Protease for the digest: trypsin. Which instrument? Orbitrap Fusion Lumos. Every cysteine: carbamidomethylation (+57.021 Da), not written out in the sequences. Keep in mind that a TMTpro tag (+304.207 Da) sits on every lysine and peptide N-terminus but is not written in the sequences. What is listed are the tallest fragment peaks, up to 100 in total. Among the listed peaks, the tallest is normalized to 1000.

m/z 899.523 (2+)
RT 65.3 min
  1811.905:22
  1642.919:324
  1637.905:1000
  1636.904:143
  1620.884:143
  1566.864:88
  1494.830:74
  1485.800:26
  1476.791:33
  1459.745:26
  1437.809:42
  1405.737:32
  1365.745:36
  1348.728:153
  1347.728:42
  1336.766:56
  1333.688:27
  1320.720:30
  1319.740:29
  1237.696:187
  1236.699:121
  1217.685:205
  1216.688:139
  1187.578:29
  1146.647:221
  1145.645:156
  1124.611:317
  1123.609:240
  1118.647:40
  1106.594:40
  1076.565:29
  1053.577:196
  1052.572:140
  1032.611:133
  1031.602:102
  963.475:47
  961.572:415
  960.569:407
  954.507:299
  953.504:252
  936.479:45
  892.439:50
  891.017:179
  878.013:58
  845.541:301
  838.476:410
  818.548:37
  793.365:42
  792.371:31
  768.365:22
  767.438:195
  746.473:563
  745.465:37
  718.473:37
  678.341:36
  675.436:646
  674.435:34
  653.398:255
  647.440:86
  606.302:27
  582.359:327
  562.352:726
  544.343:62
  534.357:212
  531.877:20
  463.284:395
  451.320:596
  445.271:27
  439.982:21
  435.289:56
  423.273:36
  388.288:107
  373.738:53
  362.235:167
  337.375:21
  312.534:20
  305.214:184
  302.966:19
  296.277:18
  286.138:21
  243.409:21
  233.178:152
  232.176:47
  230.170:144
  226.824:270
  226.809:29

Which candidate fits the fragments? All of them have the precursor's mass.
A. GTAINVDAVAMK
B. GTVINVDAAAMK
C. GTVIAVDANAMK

Answer C: GTVIAVDANAMK.

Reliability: secure
Peak identities: b3 at 562.35 | b4 at 675.44 | y1 at 451.32 | b5 at 746.47 | b7 isotope at 961.57 | y5 at 838.48 | b7 at 960.57 | b2 at 463.28 | y2 at 582.36 | y8 isotope at 1124.61 | b6 at 845.54 | y6 isotope at 954.51 | y3 at 653.40 | y6 at 953.50 | y8 at 1123.61 | b9 isotope at 1146.65 | a3 at 534.36 | b10 isotope at 1217.69 | y4 at 767.44 | tag ion at 305.21 | precursor-NH3++ at 891.02 | b1 at 362.24 | b9 at 1145.65 | y7 at 1052.57 | b10 at 1216.69 | y9 at 1236.70 | b8 at 1031.60 | a4 at 647.44 | b3-H2O at 544.34 | a2 at 435.29 | y6-NH3 at 936.48 | b11 at 1347.73 | a5 at 718.47 | b2-H2O at 445.27 | int. AVD at 286.14